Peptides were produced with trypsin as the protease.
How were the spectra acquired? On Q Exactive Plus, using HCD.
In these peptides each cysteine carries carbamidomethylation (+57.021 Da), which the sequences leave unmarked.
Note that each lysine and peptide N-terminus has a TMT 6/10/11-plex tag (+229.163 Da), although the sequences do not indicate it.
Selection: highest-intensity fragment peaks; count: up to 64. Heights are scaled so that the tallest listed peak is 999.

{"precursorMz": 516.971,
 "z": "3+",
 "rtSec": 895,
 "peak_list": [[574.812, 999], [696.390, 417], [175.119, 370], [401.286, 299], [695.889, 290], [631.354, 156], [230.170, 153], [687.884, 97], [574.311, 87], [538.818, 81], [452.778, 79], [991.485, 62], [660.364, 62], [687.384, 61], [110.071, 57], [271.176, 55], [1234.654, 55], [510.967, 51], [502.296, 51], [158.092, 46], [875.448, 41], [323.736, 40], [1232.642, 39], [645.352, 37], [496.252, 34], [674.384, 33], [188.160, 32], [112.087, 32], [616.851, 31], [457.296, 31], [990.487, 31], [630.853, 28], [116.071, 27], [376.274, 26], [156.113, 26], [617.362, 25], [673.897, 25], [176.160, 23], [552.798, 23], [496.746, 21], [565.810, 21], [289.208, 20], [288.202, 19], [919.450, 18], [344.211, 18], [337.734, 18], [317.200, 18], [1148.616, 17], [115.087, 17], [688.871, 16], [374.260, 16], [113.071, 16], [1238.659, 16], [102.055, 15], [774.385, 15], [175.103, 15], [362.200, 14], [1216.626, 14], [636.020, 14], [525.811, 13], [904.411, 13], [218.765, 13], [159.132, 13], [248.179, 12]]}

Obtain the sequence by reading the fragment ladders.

The neutral mass calculated from the precursor m/z 516.971 and charge 3+ is 1547.891 Da.

y series | from C-terminus | start H2O + H+ (19.018):
y1 175.119: +156.101 = R
y2 288.202: +113.083 = L/I
y3 401.286: +113.084 = L/I
y5 645.352: +244.066 = a gap, perhaps D + E
y6 774.385: +129.033 = E
y7 875.448: +101.063 = T
From the last y ion to the intact peptide (MH+): 673.45 = a gap, perhaps K(+229.16) + S, after taking off the terminal +229.16

b series read N-terminus first; origin at a proton (1.007):
b1 317.200: +316.193 = S with the terminal +229.16
b ion 1148.616: +831.416 = an unresolved gap
MH+ minus water minus the last b ion: 382.27 = an unresolved gap

From b 317.200, y 875.448 and the neutral mass: 357.26 = K(+229.16)

So far the sequence reads SKTE[gap 244.066]LLR, with masses in place of the unread parts. Read L as L or I.

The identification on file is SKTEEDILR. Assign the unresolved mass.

244.066 = ED (calculated 244.070)
The whole peptide comes to 1547.892 Da, against 1547.891 measured.

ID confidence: 99%
Ion assignments: 102.055 [imm. E], 112.087 [imm. R-NH3], 158.092 [y1-NH3], 175.119 [y1], 230.170 [whole tag], 271.176 [y2-NH3], 288.202 [y2], 289.208 [a1], 317.200 [b1], 337.734 [b2(2+)], 401.286 [y3], 452.778 [b4(2+)], 510.967 [parent-H2O(3+)], 565.810 [b6-H2O(2+)], 574.812 [b6(2+)], 616.851 [y8(2+)], 631.354 [b7(2+)], 645.352 [y5], 687.884 [b8(2+)], 774.385 [y6], 875.448 [y7], 1148.616 [b6]